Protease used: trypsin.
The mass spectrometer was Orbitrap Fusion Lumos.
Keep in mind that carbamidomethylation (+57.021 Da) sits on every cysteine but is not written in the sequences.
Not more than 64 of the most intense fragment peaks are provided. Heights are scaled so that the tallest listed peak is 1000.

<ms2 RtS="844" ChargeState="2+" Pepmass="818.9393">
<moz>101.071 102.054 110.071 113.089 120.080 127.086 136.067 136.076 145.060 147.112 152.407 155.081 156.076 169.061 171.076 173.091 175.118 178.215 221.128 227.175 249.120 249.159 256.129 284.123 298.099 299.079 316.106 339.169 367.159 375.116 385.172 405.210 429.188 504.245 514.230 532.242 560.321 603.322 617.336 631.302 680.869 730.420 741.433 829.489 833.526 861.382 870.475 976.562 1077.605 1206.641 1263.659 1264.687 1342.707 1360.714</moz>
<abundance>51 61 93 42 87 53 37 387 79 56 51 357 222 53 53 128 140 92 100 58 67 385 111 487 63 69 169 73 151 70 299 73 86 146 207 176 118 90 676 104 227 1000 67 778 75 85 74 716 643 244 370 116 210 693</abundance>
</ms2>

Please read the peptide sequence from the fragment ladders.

A neutral mass of 1635.864 Da follows from the precursor at m/z 818.9393 with charge 2+.

y ions in order from the C-terminus, measured from water plus a proton (19.018):
y1 175.118: +156.100 = R
y ion 560.321: +385.203 = a gap (residues unknown)
y ion 617.336: +57.015 = G
y ion 730.420: +113.084 = L/I
y ion 829.489: +99.069 = V
y ion 976.562: +147.073 = F
y ion 1077.605: +101.043 = T
y ion 1206.641: +129.036 = E
y ion 1263.659: +57.018 = G
y ion 1360.714: +97.055 = P
Remaining mass between the last y ion and MH+: 276.16 = a gap (could be L/I + Y, in either order)

So far the sequence reads {276.16}PGETFVLG{385.203}R, with masses in place of the unread parts. L = Leu or Ile.

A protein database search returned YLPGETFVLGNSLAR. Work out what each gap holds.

- YL: calculated 276.147, observed 276.16
- NSLA: calculated 385.196, observed 385.203
The whole peptide comes to 1635.862 Da, against 1635.864 measured.

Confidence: 0.99
Fragment ions:
* 102.05 = imm(E)
* 120.08 = imm(F)
* 127.09 = int. PG-CO
* 136.08 = imm(Y)
* 155.08 = int. PG
* 175.12 = y1
* 249.16 = a2
* 284.12 = int. PGE
* 385.17 = int. PGET
* 532.24 = int. PGETF
* 560.32 = y5
* 617.34 = y6
* 680.87 = y13++
* 730.42 = y7
* 829.49 = y8
* 976.56 = y9
* 1077.61 = y10
* 1206.64 = y11
* 1263.66 = y12
* 1342.71 = y13-H2O
* 1360.71 = y13